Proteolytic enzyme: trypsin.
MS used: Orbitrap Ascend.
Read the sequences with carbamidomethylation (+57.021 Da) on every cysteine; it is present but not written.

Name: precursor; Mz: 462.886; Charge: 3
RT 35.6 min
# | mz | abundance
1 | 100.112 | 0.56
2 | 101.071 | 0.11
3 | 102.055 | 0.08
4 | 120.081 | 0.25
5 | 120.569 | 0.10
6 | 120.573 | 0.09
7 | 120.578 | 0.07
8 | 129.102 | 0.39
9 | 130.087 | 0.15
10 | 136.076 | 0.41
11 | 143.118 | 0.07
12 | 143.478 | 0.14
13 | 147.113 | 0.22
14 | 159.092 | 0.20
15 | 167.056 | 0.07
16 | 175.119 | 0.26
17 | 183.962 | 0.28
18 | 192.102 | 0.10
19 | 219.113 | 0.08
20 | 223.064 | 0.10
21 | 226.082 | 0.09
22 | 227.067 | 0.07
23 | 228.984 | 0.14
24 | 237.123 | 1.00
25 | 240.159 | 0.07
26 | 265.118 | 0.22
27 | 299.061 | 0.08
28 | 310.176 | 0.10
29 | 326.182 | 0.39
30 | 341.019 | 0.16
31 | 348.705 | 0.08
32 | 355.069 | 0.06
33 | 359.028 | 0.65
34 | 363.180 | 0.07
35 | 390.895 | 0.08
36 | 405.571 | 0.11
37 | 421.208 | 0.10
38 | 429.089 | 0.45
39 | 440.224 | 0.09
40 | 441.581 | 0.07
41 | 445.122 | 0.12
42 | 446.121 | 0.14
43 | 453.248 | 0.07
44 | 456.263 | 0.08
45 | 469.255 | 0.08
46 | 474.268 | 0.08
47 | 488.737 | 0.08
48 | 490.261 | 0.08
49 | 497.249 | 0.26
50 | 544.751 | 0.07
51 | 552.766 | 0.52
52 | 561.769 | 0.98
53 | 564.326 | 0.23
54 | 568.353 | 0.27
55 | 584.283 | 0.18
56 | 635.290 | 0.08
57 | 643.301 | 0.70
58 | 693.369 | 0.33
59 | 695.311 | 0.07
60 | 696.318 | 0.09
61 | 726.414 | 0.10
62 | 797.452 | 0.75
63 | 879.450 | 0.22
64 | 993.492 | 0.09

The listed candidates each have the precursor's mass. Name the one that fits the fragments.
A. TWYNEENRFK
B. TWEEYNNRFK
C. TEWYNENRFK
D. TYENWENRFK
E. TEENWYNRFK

D, TYENWENRFK. For the b and y ions, the match counts are 4 for A, 3 for B, 4 for C, 10 for D and 3 for E.

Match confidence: 99%
Peak assignments: 102.055 imm. E, 120.081 imm. F, 129.102 y1-H2O, 130.087 y1-NH3, 136.076 imm. Y, 147.113 y1, 159.092 imm. W, 237.123 a2, 265.118 b2, 440.224 y6²⁺, 488.737 y7-NH3²⁺, 497.249 y7²⁺, 552.766 y8-H2O²⁺, 561.769 y8²⁺, 564.326 y4, 643.301 y9²⁺, 693.369 y5, 879.450 y6, 993.492 y7